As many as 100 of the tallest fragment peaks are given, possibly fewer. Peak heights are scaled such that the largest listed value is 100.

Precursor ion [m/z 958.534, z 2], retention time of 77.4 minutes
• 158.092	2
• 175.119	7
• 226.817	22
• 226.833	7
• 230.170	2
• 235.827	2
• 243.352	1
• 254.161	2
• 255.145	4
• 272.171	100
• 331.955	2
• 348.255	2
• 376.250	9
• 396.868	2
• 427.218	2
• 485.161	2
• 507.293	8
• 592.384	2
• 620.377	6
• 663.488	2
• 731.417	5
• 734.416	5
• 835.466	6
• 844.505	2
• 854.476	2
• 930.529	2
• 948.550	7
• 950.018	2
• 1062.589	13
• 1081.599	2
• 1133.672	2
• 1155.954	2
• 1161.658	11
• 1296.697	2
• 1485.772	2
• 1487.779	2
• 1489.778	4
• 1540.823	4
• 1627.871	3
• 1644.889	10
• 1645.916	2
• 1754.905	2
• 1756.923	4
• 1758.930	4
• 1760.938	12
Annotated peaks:
175.119 y1
272.171 y2
854.476 y8
1081.599 y10
1296.697 y12
1540.823 y14
376.250 b1
507.293 b2
620.377 b3
734.416 b4
835.466 b5
948.550 b6
1062.589 b7
1161.658 b8
1644.889 b13
158.092 y1-17
254.161 y2-18
255.145 y2-17
930.529 b6-18
1627.871 b13-17
348.255 a1
592.384 a3
1133.672 a8
950.018 prec-17^2
427.218 int. PTLD
Match: [TMTpro]-AMLNTLNVGPTLDPR (very strong, 99%)
Elemental formula: C77[13C]7H143N21[15N]2O25S
Calculated monoisotopic mass: 1915.0522 Da
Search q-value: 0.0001
Precursor neutral mass: 1915.053 Da
Stretches of unproven order: G9-D13

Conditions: Digestion was done with trypsin. Instrument of acquisition: Orbitrap Fusion Lumos.